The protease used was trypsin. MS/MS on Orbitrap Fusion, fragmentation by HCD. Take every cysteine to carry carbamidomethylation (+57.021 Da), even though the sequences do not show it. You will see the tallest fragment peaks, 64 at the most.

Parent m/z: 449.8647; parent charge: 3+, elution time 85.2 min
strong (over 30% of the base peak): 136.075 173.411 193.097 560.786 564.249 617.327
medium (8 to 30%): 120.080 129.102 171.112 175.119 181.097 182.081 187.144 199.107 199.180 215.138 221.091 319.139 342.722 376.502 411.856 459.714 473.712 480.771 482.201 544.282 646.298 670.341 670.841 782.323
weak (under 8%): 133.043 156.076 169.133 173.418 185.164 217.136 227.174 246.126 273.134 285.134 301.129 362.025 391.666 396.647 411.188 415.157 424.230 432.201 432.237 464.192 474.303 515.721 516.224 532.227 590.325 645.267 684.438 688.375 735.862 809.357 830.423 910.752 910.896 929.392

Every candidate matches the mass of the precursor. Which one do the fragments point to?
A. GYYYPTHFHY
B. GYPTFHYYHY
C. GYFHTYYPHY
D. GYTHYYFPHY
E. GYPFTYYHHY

Answer: B (GYPTFHYYHY). Counting the matched b and y ions gives 4 for A, 10 for B, 4 for C, 4 for D and 7 for E.

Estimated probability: 99%
Peak labels: 120.08 (imm. F) | 136.08 (imm. Y) | 182.08 (y1) | 193.10 (a2) | 221.09 (b2) | 301.13 (y2-H2O) | 319.14 (y2) | 376.50 (y8+++) | 391.67 (y5++) | 464.19 (y3-H2O) | 482.20 (y3) | 515.72 (y7++) | 516.22 (y7++ isotope) | 564.25 (y8++) | 645.27 (y4) | 646.30 (int PTFHY) | 782.32 (y5) | 809.36 (int PTFHYY) | 929.39 (y6)